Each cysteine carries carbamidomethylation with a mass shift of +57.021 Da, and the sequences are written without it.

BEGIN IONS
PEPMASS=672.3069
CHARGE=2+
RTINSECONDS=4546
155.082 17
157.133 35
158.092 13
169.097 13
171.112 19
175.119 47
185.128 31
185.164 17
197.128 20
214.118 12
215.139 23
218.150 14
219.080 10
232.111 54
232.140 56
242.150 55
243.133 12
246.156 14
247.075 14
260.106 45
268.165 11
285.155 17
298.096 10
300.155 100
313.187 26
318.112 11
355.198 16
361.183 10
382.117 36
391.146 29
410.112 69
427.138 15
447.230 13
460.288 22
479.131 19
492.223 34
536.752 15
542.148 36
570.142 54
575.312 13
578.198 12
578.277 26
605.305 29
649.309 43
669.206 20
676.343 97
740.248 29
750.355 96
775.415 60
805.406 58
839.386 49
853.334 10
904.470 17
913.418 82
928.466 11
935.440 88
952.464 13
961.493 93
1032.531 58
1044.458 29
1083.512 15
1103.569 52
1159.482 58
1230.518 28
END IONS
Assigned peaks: 175.119 (y1 +R), 246.156 (y2 +A), 447.230 (y4 +NS), 649.309 (y6 +AM), 750.355 (y7 +T), 913.418 (y8 +Y), 1044.458 (y9 +M), 1159.482 (y10 +D), 1230.518 (y11 +A), 185.128 (b2 +IA), 300.155 (b3 +D), 158.092 (y1-NH3), 157.133 (a2), 318.112 (int. ADM)
Best candidate: IADMYTAMNSAR 0.99
Modified residues: none | Elemental formula: C55H90N16O19S2 | Calculated monoisotopic mass: 1342.6010 Da | Error: -1.3 ppm | Explained intensity: 28% | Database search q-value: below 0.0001 | Organism: Ruegeria pomeroyi | Neutral mass: 1342.599 Da
Likely co-fragmented peptide: AAVAAGVTEDLTAR, 2+, precursor 672.86. Ions: 242.150 (b3), 313.187 (b4), 460.288 (y4), 575.312 (y5), 805.406 (y7), 904.470 (y8), 961.493 (y9), 1032.531 (y10), 1103.569 (y11)

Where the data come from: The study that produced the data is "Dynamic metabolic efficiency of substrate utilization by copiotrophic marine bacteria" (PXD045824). Species listed for the study: Alteromonas macleodii and Ruegeria pomeroyi DSS-3. The sample: strain: DSS-3; material: cells; medium: acetate. For digestion, trypsin was used. Recorded on Orbitrap Fusion.